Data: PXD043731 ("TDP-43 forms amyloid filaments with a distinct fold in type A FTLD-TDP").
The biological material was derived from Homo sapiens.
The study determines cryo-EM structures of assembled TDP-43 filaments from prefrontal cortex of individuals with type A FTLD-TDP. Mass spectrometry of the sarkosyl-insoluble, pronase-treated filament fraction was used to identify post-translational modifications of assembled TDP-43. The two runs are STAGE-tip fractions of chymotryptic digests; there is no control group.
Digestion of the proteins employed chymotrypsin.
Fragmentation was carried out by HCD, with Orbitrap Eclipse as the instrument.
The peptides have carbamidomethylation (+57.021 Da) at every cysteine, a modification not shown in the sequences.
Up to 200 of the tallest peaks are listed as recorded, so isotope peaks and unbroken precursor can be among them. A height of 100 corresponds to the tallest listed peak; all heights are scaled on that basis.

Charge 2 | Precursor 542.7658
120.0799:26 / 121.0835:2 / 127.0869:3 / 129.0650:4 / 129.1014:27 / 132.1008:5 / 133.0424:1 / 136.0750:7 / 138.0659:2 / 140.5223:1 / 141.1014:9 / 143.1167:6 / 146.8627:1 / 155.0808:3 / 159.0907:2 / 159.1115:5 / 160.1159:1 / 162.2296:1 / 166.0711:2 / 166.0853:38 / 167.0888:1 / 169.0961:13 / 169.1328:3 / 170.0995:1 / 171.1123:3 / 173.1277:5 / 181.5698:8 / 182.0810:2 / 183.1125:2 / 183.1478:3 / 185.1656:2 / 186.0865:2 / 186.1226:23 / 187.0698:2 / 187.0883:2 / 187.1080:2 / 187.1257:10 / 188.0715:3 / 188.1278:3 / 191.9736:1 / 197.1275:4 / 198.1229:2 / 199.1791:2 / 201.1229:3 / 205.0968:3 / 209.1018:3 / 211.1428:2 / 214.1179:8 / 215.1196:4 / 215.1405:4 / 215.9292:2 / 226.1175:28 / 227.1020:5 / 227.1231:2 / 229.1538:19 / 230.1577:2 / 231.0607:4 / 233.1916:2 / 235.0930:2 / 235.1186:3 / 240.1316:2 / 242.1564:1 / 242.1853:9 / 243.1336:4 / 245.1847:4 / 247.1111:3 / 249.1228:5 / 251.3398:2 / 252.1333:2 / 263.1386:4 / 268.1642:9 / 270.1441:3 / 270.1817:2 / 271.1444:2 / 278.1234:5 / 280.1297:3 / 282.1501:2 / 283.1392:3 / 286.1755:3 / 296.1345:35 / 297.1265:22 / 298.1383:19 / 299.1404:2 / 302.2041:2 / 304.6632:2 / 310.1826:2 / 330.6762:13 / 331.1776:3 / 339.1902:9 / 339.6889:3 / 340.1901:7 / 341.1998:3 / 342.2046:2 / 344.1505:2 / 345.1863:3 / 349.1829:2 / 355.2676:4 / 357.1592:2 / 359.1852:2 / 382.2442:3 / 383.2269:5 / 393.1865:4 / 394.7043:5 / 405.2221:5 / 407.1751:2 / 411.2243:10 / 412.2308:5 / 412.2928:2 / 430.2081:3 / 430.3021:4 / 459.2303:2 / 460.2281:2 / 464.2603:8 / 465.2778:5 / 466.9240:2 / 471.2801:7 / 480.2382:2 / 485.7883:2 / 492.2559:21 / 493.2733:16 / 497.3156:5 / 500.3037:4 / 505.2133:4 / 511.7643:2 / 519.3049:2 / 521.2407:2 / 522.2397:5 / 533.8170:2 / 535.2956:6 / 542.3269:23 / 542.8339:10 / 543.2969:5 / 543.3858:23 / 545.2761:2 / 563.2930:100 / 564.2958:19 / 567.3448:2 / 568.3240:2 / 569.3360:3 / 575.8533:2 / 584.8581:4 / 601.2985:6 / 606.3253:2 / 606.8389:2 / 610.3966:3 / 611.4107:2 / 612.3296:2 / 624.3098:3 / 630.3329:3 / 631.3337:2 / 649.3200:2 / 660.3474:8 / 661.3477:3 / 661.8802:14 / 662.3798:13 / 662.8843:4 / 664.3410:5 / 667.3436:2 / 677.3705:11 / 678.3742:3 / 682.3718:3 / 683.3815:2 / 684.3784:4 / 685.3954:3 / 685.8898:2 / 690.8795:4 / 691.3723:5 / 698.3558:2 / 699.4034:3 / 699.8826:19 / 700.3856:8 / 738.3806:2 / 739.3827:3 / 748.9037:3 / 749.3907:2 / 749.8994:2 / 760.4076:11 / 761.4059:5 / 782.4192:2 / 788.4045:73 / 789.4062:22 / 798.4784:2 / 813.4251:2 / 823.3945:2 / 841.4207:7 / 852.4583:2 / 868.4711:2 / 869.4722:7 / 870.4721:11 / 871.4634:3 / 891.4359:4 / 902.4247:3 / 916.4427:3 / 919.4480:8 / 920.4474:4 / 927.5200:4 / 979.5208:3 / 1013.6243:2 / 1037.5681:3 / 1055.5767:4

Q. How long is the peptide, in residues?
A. It contains 10 residues.

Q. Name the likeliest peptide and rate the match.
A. SAHPVAPQMF - very strong

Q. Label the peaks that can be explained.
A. y1+ at 166.0853; y2+ at 297.1265; y4+ at 522.2397; b3+ at 296.1345; b4+ at 393.1865; b5+ at 492.2559; b6+ at 563.2930; b6++ at 282.1501; b7+ at 660.3474; b7++ at 330.6762; b8+ at 788.4045; b8++ at 394.7043; b9+ at 919.4480; b9++ at 460.2281; y3-H2O+ at 407.1751; y4-NH3+ at 505.2133; b3-H2O+ at 278.1234; b6-H2O+ at 545.2761; b9-NH3+ at 902.4247; a5+ at 464.2603; a6+ at 535.2956; a8+ at 760.4076; int AP-CO at 141.1014; int VA-CO at 143.1167; int AP at 169.0961; int PV-CO at 169.1328; int VA at 171.1123; int PV at 197.1275; int PQ-CO at 198.1229; int AH at 209.1018; int PQ at 226.1175; int HP at 235.1186; int PVA at 268.1642; int PQM at 357.1592; int AHPV at 405.2221; int PVAPQ at 493.2733; imm F at 120.0799; imm F isotope at 121.0835; y1+ isotope at 167.0888; int AP isotope at 170.0995; int PQ isotope at 227.1231; b7++ isotope at 331.1776; b6+ isotope at 564.2958; b7+ isotope at 661.3477; a8+ isotope at 761.4059; b8+ isotope at 789.4062; b9+ isotope at 920.4474

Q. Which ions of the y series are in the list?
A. y1, y2 and y4.